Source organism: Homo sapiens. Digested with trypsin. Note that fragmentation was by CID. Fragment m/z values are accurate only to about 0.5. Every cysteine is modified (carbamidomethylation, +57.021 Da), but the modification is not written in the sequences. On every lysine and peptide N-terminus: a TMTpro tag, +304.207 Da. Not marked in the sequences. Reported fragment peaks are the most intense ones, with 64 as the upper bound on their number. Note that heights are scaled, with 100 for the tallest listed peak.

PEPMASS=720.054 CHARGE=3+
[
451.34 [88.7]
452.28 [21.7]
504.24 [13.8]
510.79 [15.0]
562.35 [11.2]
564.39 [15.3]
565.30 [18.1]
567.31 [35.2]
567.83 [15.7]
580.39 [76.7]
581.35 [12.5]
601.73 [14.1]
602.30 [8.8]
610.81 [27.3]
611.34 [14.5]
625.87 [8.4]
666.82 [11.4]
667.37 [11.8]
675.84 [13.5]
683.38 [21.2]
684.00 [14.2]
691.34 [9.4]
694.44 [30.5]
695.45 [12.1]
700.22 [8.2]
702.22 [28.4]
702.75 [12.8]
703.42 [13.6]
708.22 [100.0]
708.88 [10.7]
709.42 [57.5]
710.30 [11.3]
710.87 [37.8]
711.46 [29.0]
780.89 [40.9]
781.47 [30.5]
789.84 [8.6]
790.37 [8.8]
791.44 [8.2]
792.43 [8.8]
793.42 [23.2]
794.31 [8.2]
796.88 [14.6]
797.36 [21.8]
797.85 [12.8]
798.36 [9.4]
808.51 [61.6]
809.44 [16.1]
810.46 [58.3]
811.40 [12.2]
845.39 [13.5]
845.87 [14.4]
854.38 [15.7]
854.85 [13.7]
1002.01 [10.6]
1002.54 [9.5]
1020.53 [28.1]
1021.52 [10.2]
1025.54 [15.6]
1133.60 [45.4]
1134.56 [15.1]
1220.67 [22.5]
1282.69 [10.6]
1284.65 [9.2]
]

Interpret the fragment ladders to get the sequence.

The precursor at m/z 720.054 with charge 3+ has a neutral mass of 2157.140 Da.

Series: y; read from: C-terminus; start: water plus a proton (19.018):
y1 451.34: +432.32 = K(+304.21)
y2 580.39: +129.05 = E
y3 709.42: +129.03 = E
y4 810.46: +101.04 = T
y6 1025.54: +215.08 = a gap that could be N + T, or Q + S
From the end of the y ladder to the whole peptide (MH+): 1132.61 = a gap, not read here

The b series is read from the N-terminus and starts from a proton (1.007):
b2 565.30: +564.29 = a gap that could be E + M, or F + L/I, or L/I + M(+15.99), or P + Y, after taking off the terminal +304.21
b3 694.44: +129.14 = E
b4 808.51: +114.07 = N
b6 1020.53: +212.02 = a gap that could be D + P, or L/I + V
b7 1133.60: +113.07 = L/I
b8 1220.67: +87.07 = S

Between the cleavages of b 1220.67 and y 810.46, by the precursor mass: 128.02 = Q

Result: (564.29 Da)EN(212.02 Da)LSQTEEK, incomplete where a mass is shown. Leu and Ile weigh the same, so both are written L.

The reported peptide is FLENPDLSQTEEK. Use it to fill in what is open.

The gap of 564.29 is [TMTpro]-FL, calculated 564.360.
The gap of 212.02 is PD, calculated 212.080.
Its calculated mass is 2157.145 Da, and the precursor gives 2157.140.

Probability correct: 99%
Assignments:
451.34 y1
510.79 b6^2+
562.35 y2-H2O
565.30 b2
567.31 b7^2+
580.39 y2
581.35 y2 iso1
610.81 b8^2+
675.84 y9^2+
694.44 b3
695.45 b3 iso1
709.42 y3
710.30 y3 iso1
780.89 b11-H2O^2+
789.84 b11^2+
792.43 y4-H2O
793.42 y4-NH3
794.31 y4-NH3 iso1
797.36 y11^2+
808.51 b4
809.44 b4 iso1
810.46 y4
811.40 y4 iso1
854.38 b12^2+ or y12^2+
1002.54 b6-H2O
1020.53 b6
1021.52 b6 iso1
1025.54 y6
1133.60 b7
1134.56 b7 iso1
1220.67 b8